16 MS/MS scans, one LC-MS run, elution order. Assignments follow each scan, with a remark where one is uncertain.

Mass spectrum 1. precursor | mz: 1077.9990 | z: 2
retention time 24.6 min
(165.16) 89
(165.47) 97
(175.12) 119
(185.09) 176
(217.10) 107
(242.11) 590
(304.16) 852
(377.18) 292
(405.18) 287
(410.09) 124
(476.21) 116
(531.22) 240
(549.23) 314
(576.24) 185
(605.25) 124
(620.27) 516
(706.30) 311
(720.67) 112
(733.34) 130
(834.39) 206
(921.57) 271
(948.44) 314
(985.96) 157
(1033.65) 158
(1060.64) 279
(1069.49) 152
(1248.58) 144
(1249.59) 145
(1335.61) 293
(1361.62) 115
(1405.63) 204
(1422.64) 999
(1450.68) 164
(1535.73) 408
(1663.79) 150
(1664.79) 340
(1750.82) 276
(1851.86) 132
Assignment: (+26)-SAGYSGAISSSNVNKTEGDER - 90%
Modified residues: an acetaldehyde adduct on the N-terminus
Theoretical neutral mass: 2153.9825 Da
Share of listed intensity explained: 74%
Protein: Hypothetical lipoprotein (Fjoh_0823, A5FLQ8)
Fragment matches: 175.12 (y1), 185.09 (b2), 242.11 (b3), 304.16 (y2), 377.18 (a4), 405.18 (b4), 476.21 (y4), 531.22 (b6-H2O), 549.23 (b6), 605.25 (y5), 620.27 (b7), 706.30 (y6), 733.34 (b8), 834.39 (y7), 948.44 (y8), 985.96 (y19 2+), 1069.49 (p-NH3 2+), 1248.58 (y11), 1335.61 (y12), 1422.64 (y13), 1535.73 (y14), 1663.79 (y16), 1750.82 (y17)

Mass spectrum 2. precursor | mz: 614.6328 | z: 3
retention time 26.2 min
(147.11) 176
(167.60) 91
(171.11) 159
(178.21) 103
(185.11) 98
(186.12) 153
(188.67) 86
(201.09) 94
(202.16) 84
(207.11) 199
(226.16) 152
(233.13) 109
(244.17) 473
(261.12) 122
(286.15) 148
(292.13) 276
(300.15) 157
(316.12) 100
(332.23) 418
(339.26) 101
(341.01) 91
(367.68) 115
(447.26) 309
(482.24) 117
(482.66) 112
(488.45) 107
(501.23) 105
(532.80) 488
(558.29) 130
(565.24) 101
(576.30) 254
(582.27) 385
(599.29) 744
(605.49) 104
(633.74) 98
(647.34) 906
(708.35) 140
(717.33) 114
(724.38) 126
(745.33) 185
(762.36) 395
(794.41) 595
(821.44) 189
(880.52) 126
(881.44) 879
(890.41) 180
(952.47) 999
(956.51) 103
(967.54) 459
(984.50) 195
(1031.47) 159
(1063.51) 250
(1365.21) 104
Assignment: (ac)-KNWQYQASFAEDGKK - 90%
Modified residues: acetylation on the N-terminus
Theoretical neutral mass: 1840.8744 Da
Share of listed intensity explained: 62%
Protein: YD repeat protein (Fjoh_0606, A5FMC0)
Fragment matches: 147.11 (y1), 171.11 (b1), 186.12 (int GK), 201.09 (int AE), 292.13 (int QY), 300.15 (b4 2+), 316.12 (int AED), 332.23 (y3), 447.26 (y4), 558.29 (y5-H2O), 576.30 (y5), 582.27 (b4-NH3), 599.29 (b4), 647.34 (y6), 745.33 (b5-NH3), 762.36 (b5), 794.41 (y7), 881.44 (y8), 890.41 (b6), 952.47 (y9), 1031.47 (b8-NH3), 1063.51 (y10-NH3)

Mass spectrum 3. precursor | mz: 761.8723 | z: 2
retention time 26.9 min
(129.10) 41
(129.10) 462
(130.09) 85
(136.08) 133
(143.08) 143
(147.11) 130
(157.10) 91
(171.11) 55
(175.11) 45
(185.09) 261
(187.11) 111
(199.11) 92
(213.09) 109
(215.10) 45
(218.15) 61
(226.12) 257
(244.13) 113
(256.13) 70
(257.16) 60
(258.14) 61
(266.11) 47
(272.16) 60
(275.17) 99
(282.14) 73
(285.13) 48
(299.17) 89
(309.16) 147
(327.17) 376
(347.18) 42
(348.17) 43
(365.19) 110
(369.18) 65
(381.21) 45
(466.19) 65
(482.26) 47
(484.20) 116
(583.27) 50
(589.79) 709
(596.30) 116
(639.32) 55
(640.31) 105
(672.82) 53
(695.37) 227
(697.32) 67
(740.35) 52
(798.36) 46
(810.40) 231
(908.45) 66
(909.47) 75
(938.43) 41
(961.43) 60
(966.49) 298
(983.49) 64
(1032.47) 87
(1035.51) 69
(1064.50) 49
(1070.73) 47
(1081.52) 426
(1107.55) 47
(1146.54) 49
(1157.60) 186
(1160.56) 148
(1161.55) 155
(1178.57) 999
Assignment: AATTPN(deam)GVDVNTYAK - 99%
Modified residues: deamidation on N6
Theoretical neutral mass: 1521.7311 Da
Share of listed intensity explained: 75%
Protein: PKD domain containing protein (Fjoh_0603, A5FMD3)
Fragment matches: 129.10 (y1-H2O), 130.09 (y1-NH3), 136.08 (Imm-Y), 143.08 (b2), 147.11 (y1), 157.10 (int GV), 171.11 (int TP-CO), 185.09 (int PN(deam)-CO), 187.11 (int VD-CO), 199.11 (int TP), 213.09 (int PN(deam)), 215.10 (int VD), 218.15 (y2), 226.12 (b3-H2O), 244.13 (b3), 327.17 (b4-H2O), 369.18 (int PN(deam)GV), 381.21 (y3), 482.26 (y4), 484.20 (int PN(deam)GVD), 583.27 (int PN(deam)GVDV), 589.79 (y11 2+), 596.30 (y5), 640.31 (y12 2+), 695.37 (y6), 810.40 (y7), 909.47 (y8), 966.49 (y9), 1081.52 (y10), 1160.56 (y11-H2O), 1161.55 (y11-H2O isotope), 1178.57 (y11)

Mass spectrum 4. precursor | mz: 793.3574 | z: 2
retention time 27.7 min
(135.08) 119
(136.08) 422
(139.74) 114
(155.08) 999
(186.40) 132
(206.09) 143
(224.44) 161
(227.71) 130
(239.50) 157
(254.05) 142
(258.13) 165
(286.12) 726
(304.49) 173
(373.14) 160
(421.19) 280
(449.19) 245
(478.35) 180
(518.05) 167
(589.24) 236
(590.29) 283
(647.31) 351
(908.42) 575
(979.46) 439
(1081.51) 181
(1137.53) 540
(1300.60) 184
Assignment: (+26)-AGMYGTANFGSNNQK - 90%
Modified residues: an acetaldehyde adduct on the N-terminus
Theoretical neutral mass: 1584.6991 Da
Share of listed intensity explained: 74%
Protein: Efflux transporter, RND family, MFP subunit (Fjoh_1267, A5FKH6)
Fragment matches: 136.08 (Imm-Y), 155.08 (b2), 258.13 (a3), 286.12 (b3), 421.19 (a4), 449.19 (b4), 589.24 (b6-H2O), 590.29 (y5), 647.31 (y6), 908.42 (y8), 979.46 (y9), 1137.53 (y11), 1300.60 (y12)

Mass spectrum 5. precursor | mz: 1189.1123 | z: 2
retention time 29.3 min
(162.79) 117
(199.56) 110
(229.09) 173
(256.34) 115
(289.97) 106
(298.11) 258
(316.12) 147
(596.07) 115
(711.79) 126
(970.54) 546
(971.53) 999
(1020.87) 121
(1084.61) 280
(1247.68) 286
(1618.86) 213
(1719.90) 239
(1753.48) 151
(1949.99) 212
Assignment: NNSITQTGTNVYLPQN(deam)SQLRK - 45%; or NNSITQTGTNVYLPQ(deam)NSQLRK - 20%; or NNSITQTGTNVYLPQNSQ(deam)LRK - 20%
The fragments leave the site open.
Protein: Endonuclease/exonuclease/phosphatase (Fjoh_0074, A5FNW0)
Fragment matches under the best match: 229.09 (b2), 298.11 (b3-H2O), 316.12 (b3), 971.53 (y8), 1084.61 (y9), 1247.68 (y10), 1618.86 (y14), 1719.90 (y15)

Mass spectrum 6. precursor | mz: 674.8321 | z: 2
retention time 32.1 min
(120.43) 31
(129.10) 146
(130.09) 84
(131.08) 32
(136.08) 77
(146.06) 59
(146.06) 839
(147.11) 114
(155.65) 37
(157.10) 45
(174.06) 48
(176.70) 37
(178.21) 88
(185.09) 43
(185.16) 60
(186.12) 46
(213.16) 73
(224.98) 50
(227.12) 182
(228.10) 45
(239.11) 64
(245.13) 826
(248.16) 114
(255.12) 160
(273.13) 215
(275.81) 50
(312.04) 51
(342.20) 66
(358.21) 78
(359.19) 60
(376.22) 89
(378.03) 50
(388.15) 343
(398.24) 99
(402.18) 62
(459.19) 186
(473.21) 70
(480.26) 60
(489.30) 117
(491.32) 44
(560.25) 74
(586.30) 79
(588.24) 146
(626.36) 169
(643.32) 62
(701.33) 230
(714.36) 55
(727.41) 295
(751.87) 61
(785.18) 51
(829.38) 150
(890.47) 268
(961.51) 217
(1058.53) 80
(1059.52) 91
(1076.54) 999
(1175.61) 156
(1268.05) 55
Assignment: (+26)-M(ox)VDAYTHIQTK - 90%
Modified residues: an acetaldehyde adduct on the N-terminus and oxidation on M1
Theoretical neutral mass: 1347.6493 Da
Share of listed intensity explained: 74%
Protein: Thioredoxin peroxidase (Fjoh_2117, A5FI28)
Fragment matches: 129.10 (y1-H2O), 130.09 (y1-NH3), 136.08 (Imm-Y), 146.06 (a1), 147.11 (y1), 174.06 (b1), 239.11 (int TH), 245.13 (a2), 248.16 (y2), 255.12 (b2-H2O), 273.13 (b2), 358.21 (y3-H2O), 359.19 (y3-NH3), 376.22 (y3), 388.15 (b3), 402.18 (int YTH), 459.19 (b4), 473.21 (int AYTH), 480.26 (int THIQ), 489.30 (y4), 626.36 (y5), 727.41 (y6), 890.47 (y7), 961.51 (y8), 1058.53 (y9-H2O), 1059.52 (y9-NH3), 1076.54 (y9), 1175.61 (y10)

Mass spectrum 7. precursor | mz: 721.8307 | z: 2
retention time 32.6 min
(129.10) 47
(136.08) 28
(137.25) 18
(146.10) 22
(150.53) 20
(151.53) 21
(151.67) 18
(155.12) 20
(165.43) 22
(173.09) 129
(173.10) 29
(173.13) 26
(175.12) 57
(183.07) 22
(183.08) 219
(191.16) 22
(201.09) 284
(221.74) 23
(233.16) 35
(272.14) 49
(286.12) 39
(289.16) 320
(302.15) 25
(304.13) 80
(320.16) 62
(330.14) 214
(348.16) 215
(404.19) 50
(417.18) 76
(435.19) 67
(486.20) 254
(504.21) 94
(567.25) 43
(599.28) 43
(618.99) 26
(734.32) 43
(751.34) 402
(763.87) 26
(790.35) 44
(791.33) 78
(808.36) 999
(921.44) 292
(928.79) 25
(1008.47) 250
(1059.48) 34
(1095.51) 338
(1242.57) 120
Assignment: (+26)-SSFSSIGPSYDNR - 85%
Modified residues: an acetaldehyde adduct on the N-terminus
Theoretical neutral mass: 1441.6474 Da
Share of listed intensity explained: 83%
Protein: Peptidase S8 and S53, subtilisin, kexin, sedolisin (Fjoh_2389, A5FHB0)
Fragment matches: 136.08 (Imm-Y), 173.09 (a2), 175.12 (y1), 183.08 (b2-H2O), 201.09 (b2), 272.14 (y2-NH3), 289.16 (y2), 320.16 (a3), 330.14 (b3-H2O), 348.16 (b3), 404.19 (y3), 417.18 (b4-H2O), 435.19 (b4), 504.21 (b5-H2O), 567.25 (y4), 734.32 (y6-NH3), 751.34 (y6), 790.35 (y7-H2O), 791.33 (y7-NH3), 808.36 (y7), 921.44 (y8), 1008.47 (y9), 1095.51 (y10), 1242.57 (y11)

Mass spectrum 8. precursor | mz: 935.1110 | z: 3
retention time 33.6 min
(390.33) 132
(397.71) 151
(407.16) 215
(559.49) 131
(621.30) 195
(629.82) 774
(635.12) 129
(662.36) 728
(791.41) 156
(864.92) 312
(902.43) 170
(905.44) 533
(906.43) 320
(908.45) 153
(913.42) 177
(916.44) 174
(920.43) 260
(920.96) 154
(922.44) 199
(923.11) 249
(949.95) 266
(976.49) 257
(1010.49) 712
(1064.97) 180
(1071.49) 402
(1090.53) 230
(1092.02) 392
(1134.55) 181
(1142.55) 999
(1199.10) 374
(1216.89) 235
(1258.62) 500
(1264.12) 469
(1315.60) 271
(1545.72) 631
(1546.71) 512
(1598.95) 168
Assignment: NYEITYYKPE(me)TEPANANEPNYIR - 45%; or NYEITYYKPETE(me)PANANEPNYIR - 45%
The fragments leave the site open.
Protein: PKD domain containing protein (Fjoh_1873, A5FIR6)
Fragment matches under the best match: 407.16 (b3), 621.30 (b5), 629.82 (y11 2+), 662.36 (y5), 791.41 (y6), 864.92 (y15 2+), 905.44 (y7), 920.43 (y16-NH3 2+), 949.95 (b16 2+), 976.49 (y8), 1010.49 (y17 2+), 1071.49 (b18 2+), 1090.53 (y9), 1092.02 (y18 2+), 1142.55 (y19 2+), 1199.10 (y20 2+), 1258.62 (y11), 1315.60 (b10), 1545.72 (b12)

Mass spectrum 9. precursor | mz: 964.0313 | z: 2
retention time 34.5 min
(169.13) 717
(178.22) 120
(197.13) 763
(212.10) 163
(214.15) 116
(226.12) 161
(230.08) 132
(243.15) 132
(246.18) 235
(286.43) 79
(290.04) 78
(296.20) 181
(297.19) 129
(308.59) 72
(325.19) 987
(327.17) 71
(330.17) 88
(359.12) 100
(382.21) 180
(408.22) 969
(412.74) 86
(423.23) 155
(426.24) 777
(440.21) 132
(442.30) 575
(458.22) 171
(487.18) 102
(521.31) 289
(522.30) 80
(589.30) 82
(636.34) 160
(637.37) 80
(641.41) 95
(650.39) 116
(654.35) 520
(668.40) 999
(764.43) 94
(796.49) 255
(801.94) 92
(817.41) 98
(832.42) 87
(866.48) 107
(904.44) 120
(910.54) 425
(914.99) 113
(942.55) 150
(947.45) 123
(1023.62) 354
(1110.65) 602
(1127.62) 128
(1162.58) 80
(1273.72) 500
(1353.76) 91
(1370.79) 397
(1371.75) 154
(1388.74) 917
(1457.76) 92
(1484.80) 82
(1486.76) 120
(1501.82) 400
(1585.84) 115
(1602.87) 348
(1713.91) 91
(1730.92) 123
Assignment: (+26)-VAQTLDYSLNKPEPVVK - 85%
Modified residues: an acetaldehyde adduct on the N-terminus
Theoretical neutral mass: 1926.0462 Da
Share of listed intensity explained: 78%
Protein: YD repeat protein (Fjoh_2667, A5FDH9)
Fragment matches: 169.13 (a2), 197.13 (b2), 243.15 (int NK), 246.18 (y2), 296.20 (int PVV), 297.19 (a3), 325.19 (b3), 330.17 (int TLD), 408.22 (b4-H2O), 423.23 (int PEPV), 426.24 (b4), 442.30 (y4), 458.22 (int QTLD), 521.31 (b5-H2O), 522.30 (b5-NH3), 636.34 (b6-H2O), 637.37 (y11 2+), 650.39 (y6-H2O), 654.35 (b6), 668.40 (y6), 796.49 (y7), 801.94 (y14 2+), 817.41 (b7), 904.44 (b8), 910.54 (y8), 1023.62 (y9), 1110.65 (y10), 1273.72 (y11), 1388.74 (y12), 1484.80 (y13-NH3), 1501.82 (y13), 1585.84 (y14-NH3), 1602.87 (y14), 1713.91 (y15-NH3), 1730.92 (y15)

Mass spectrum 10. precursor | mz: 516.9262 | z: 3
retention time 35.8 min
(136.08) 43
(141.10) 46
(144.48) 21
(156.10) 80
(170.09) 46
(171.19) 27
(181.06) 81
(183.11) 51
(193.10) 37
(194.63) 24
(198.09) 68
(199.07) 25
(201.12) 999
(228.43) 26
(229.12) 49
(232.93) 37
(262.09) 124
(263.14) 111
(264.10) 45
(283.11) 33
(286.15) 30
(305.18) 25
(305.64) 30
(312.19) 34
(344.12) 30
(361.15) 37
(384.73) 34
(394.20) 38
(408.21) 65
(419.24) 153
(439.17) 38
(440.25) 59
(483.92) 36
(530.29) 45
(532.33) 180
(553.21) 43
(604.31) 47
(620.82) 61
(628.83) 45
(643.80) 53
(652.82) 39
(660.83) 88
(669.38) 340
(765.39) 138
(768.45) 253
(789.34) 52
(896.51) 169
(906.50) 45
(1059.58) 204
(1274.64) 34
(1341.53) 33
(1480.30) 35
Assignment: DINM(ox)YQVHIRPF - 99%
Modified residues: oxidation on M4
Theoretical neutral mass: 1547.7555 Da
Share of listed intensity explained: 66%
Protein: Candidate alpha glycosidase Glycoside hydrolase family 13 (Fjoh_1208, A5FKN4)
Specificity: one end was not made by the enzyme
Fragment matches: 136.08 (Imm-Y), 201.12 (a2), 229.12 (b2), 262.09 (int NM(ox)), 263.14 (y2), 384.73 (y6 2+), 419.24 (y3), 439.17 (int M(ox)YQ), 440.25 (y7-NH3 2+), 530.29 (y8 2+), 532.33 (y4), 553.21 (int NM(ox)YQ), 628.83 (y10-CH4SO 2+), 660.83 (y10 2+), 669.38 (y5), 768.45 (y6), 896.51 (y7), 1059.58 (y8)

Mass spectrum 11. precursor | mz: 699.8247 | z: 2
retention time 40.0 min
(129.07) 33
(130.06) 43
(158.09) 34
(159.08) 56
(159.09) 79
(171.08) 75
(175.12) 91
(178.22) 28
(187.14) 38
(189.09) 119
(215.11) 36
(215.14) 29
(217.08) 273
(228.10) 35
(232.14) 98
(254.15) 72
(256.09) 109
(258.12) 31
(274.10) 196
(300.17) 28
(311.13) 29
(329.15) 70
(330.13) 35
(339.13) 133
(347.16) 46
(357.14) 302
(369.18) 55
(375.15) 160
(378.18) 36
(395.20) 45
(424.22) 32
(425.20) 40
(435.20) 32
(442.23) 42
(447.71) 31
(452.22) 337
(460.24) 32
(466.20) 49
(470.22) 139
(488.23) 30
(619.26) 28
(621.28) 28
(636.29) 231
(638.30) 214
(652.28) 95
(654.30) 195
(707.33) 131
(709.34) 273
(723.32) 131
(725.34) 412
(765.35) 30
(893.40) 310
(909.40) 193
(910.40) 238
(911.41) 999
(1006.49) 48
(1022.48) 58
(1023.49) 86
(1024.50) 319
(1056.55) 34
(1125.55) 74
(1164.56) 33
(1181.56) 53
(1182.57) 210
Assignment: TDGTLW(ox)AWGYGR - 55%; or TDGTLWAW(ox)GYGR - 15%
The fragments leave the site open.
Fragment matches under the best match: 158.09 (y1-NH3), 159.08 (int GT), 159.09 (Imm-W), 175.12 (y1), 187.14 (int TL-CO), 189.09 (a2), 215.11 (y2-NH3), 215.14 (int TL), 217.08 (b2), 232.14 (y2), 256.09 (b3-H2O), 258.12 (int AW), 274.10 (b3), 347.16 (a4), 357.14 (b4-H2O), 375.15 (b4), 378.18 (y3-NH3), 395.20 (y3), 435.20 (y4-NH3), 452.22 (y4), 460.24 (a5), 470.22 (b5-H2O), 488.23 (b5), 621.28 (y5-NH3), 638.30 (y5), 709.34 (y6), 911.41 (y7), 1024.50 (y8), 1125.55 (y9), 1164.56 (y10-H2O), 1182.57 (y10)

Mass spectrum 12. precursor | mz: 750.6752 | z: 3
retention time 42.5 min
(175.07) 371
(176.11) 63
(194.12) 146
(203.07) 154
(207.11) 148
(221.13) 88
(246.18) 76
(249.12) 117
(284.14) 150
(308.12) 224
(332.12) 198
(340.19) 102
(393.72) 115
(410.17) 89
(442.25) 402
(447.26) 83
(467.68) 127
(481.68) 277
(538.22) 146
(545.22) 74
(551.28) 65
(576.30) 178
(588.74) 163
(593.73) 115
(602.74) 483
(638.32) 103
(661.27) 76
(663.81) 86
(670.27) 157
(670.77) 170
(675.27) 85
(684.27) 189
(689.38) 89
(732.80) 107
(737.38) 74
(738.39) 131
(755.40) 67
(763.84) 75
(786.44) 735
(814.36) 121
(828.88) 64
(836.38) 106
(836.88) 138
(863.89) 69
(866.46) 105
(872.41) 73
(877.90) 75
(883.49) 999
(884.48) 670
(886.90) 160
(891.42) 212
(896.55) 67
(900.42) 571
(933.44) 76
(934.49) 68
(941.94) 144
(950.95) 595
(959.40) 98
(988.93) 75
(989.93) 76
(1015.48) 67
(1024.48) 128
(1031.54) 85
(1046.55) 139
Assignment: DSFTGSSIELEYPPIENSVK with a calcium ion in place of two protons (+37.947 Da) (unlocalised) - 90%
Protein: Putative tail fiber protein gp53-like C-terminal domain-containing protein (Fjoh_2057, A5FI81)
Fragment matches: 175.07 (a2), 203.07 (b2), 221.13 (int FT-CO), 246.18 (y2), 249.12 (int FT), 332.12 (b3-H2O), 340.19 (int PIE), 393.72 (y7 2+), 442.25 (y8 2+), 447.26 (y4), 551.28 (int PPIEN), 576.30 (y5), 638.32 (int PPIENS), 689.38 (y6), 786.44 (y7), 866.46 (y8-NH3), 883.49 (y8), 891.42 (y16-H2O 2+), 900.42 (y16 2+), 941.94 (y17-H2O 2+), 950.95 (y17 2+), 1015.48 (y18-H2O 2+), 1024.48 (y18 2+), 1046.55 (y9)

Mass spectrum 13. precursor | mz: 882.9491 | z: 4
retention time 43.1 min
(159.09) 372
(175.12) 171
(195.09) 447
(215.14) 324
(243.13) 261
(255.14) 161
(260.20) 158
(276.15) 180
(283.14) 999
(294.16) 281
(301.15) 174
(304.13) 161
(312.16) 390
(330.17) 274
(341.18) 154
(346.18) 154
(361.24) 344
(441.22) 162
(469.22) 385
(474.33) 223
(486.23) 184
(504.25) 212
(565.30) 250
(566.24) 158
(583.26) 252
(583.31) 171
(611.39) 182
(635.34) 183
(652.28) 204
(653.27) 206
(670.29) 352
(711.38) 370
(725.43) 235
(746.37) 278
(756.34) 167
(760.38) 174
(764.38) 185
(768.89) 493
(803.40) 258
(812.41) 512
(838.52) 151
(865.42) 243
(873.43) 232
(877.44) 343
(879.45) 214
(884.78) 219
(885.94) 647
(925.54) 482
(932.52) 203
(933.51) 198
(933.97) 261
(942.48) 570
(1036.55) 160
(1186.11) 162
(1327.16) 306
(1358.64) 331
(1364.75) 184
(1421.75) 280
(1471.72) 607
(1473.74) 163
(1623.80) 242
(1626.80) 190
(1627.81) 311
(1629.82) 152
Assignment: LESLYSAIPGQWNSVIFSN(deam)GSTNHSINHLTLK - 99%
Modified residues: deamidation on N19
Theoretical neutral mass: 3527.7685 Da
Share of listed intensity explained: 61%
Protein: Hypothetical lipoprotein (Fjoh_4720, A5FAP7)
Fragment matches: 159.09 (Imm-W), 215.14 (a2), 243.13 (b2), 260.20 (y2), 283.14 (int PGQ), 301.15 (int NSV), 312.16 (b3-H2O), 330.17 (b3), 361.24 (y3), 469.22 (int PGQW), 474.33 (y4), 583.26 (int PGQWN), 611.39 (y5), 670.29 (int PGQWNS), 711.38 (y13 2+), 725.43 (y6), 746.37 (b7-H2O), 760.38 (y14-NH3 2+), 764.38 (b7), 768.89 (y14 2+), 803.40 (y15-H2O 2+), 812.41 (y15 2+), 838.52 (y7), 884.78 (y24 3+), 885.94 (y16 2+), 925.54 (y8), 933.97 (y17-NH3 2+), 942.48 (y17 2+), 1364.75 (y12), 1421.75 (y13), 1623.80 (y15), 1626.80 (b30-NH3 2+), 1627.81 (b15-H2O)

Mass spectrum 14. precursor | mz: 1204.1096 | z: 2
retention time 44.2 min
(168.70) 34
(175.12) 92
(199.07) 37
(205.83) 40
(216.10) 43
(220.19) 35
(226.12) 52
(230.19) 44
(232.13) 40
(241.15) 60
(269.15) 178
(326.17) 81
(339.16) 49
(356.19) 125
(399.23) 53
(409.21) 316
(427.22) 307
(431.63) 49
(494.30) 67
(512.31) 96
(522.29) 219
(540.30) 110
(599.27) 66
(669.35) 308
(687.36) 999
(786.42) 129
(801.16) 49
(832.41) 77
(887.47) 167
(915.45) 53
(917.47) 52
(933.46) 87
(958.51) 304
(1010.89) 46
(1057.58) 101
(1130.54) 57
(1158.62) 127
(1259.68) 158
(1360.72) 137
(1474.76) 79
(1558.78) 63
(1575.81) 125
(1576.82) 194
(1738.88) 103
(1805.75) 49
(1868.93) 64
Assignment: (+26)-IEGTIEYTNTTTVATVPQWTR - 90%
Modified residues: an acetaldehyde adduct on the N-terminus
Theoretical neutral mass: 2406.2067 Da
Share of listed intensity explained: 85%
Protein: Hypothetical lipoprotein (Fjoh_0263, A5FNB9)
Fragment matches: 175.12 (y1), 216.10 (int TN), 226.12 (int PQ), 241.15 (a2), 269.15 (b2), 326.17 (b3), 399.23 (a4), 409.21 (b4-H2O), 427.22 (b4), 512.31 (a5), 522.29 (b5-H2O), 540.30 (b5), 669.35 (b6), 687.36 (y5), 786.42 (y6), 832.41 (b7), 887.47 (y7), 915.45 (b8-H2O), 933.46 (b8), 958.51 (y8), 1057.58 (y9), 1130.54 (b10-H2O), 1158.62 (y10), 1259.68 (y11), 1360.72 (y12), 1474.76 (y13), 1558.78 (y14-NH3), 1575.81 (y14), 1576.82 (y14 isotope), 1738.88 (y15)

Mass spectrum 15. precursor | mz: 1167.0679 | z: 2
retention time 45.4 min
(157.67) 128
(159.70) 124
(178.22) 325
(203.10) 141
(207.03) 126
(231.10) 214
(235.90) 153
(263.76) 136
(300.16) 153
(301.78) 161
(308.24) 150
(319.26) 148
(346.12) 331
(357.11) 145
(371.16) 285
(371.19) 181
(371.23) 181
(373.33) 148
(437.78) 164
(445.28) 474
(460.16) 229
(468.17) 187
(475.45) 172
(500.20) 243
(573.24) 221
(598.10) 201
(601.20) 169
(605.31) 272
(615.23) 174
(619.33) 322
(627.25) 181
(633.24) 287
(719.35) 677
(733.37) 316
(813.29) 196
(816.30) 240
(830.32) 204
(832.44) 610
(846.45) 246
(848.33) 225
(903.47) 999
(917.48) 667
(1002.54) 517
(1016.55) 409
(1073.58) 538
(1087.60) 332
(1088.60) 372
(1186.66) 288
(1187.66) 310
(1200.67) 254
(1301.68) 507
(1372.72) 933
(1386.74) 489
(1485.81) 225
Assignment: SGETEDNTIADLAVALNC(pam)GQIK - 40%
Fragment matches: 300.16 (int IAD), 371.19 (int ADLA), 371.23 (y3-NH3), 445.28 (y4), 601.20 (b6-H2O), 619.33 (y5), 733.37 (y6), 816.30 (b8-H2O), 846.45 (y7), 917.48 (y8), 1016.55 (y9), 1087.60 (y10), 1088.60 (y10 isotope), 1200.67 (y11), 1386.74 (y13)

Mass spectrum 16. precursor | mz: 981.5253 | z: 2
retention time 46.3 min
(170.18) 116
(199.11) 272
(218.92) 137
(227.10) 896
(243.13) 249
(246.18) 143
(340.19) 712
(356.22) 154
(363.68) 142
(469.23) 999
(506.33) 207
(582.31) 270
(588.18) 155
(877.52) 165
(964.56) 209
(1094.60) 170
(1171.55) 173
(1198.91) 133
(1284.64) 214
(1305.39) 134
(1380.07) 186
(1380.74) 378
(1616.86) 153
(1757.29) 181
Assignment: (+26)-AELEISSIESGSQVLFVK - 40%
Fragment matches: 199.11 (a2), 227.10 (b2), 243.13 (int EL), 246.18 (y2), 340.19 (b3), 356.22 (int LEI), 469.23 (b4), 506.33 (y4), 582.31 (b5), 877.52 (y8), 964.56 (y9), 1380.74 (y13)

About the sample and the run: The material is from Flavobacterium johnsoniae UW101. Conditions of this sample: strain: UW101; extract: SDS-PAGE gel bands, trypsin digest. The peptides come from proteins digested with trypsin. Instrument = Orbitrap Fusion Lumos.